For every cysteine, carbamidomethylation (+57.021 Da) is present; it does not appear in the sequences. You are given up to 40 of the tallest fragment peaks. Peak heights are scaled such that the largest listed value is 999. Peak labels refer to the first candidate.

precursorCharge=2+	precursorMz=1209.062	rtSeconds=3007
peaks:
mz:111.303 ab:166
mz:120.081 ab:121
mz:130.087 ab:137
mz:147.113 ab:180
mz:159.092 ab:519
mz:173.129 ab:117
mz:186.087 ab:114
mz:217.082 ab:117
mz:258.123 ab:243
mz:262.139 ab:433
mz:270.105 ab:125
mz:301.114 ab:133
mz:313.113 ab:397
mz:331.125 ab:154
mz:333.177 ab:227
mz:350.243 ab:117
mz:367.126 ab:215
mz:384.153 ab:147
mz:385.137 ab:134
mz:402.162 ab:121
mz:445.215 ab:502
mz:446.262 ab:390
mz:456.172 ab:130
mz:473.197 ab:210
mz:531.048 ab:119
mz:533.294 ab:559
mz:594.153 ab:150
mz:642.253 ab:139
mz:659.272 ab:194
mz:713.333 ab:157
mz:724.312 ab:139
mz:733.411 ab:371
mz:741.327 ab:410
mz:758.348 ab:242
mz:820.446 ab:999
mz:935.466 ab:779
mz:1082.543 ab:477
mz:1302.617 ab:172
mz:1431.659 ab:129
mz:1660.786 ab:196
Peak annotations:
mz,ion
147.113,y1
262.139,y2
333.177,y3
446.262,y4
533.294,y5
733.411,y7
820.446,y8
935.466,y9
1082.543,y10
1302.617,y12
1431.659,y13
186.087,b2
301.114,b3
402.162,b4
473.197,b5
659.272,b6
758.348,b7
130.087,y1-NH3
384.153,b4-H2O
385.137,b4-NH3
456.172,b5-NH3
642.253,b6-NH3
741.327,b7-NH3
217.082,internal DT
258.123,internal AW
313.113,internal NDT-H2O
331.125,internal NDT
120.081,imm(F)
159.092,imm(W)
Best match: ANDTAWVVEEGYFN(deam)SSLSLADK
P(correct): 99%
PTMs: deamidation on N14; Chemical formula: C107H157N25O39; Calculated mass: 2416.1071 Da; Matched intensity: 81%; Protein match: Arrestin domain-containing protein 1 (ARRDC1, Q8N5I2); Residues whose order the peaks leave open: A1-N2, V8-E9, G11-Y12, S16-L17

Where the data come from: Source species: Homo sapiens. The digest was prepared with trypsin. Fragmentation method: HCD.